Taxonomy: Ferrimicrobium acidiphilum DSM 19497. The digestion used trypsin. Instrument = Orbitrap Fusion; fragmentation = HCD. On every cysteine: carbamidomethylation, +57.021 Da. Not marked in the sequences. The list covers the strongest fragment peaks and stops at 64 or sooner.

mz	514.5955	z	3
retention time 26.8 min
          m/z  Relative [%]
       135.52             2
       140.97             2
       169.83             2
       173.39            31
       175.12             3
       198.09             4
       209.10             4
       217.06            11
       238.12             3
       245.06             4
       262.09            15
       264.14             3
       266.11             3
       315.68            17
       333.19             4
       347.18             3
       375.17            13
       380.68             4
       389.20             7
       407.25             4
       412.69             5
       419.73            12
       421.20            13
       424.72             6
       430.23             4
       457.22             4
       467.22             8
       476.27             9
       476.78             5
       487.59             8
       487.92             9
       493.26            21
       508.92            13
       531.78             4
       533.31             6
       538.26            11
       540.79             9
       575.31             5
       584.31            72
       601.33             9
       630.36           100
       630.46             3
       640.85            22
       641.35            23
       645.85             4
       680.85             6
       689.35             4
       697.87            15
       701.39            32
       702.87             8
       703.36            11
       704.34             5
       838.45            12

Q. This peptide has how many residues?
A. 14 residues in total.

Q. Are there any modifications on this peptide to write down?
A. Yes; oxidation on M1.

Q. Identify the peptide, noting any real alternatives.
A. M(+15.99)NISELHAPSLTGR - 99%

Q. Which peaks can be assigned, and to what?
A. 175.12 = y1; 333.19 = y3; 533.31 = y5; 630.36 = y6; 315.68 = y6^2; 701.39 = y7; 838.45 = y8; 419.73 = y8^2; 476.27 = y9^2; 540.79 = y10^2; 584.31 = y11^2; 640.85 = y12^2; 697.87 = y13^2; 262.09 = b2; 375.17 = b3; 421.20 = b7^2; 531.78 = y10-H2O^2; 575.31 = y11-H2O^2; 689.35 = y13-NH3^2; 198.09 = b2-CH4SO; 245.06 = b2-NH3; 412.69 = b7-NH3^2; 347.18 = a3; 493.26 = prec-CH4SO^3; 508.92 = prec-NH3^3; 209.10 = internal HA; 467.22 = internal SELH; 641.35 = y12^2 M+1

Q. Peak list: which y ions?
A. y1, y3, y5, y6, y7, y8, y9, y10, y11, y12 and y13.

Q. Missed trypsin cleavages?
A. It has none.

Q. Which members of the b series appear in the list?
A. b2, b3 and b7.

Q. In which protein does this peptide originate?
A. Ycf48-like protein (FEAC_01790, A0A0D8FZ06), residues 327 to 340.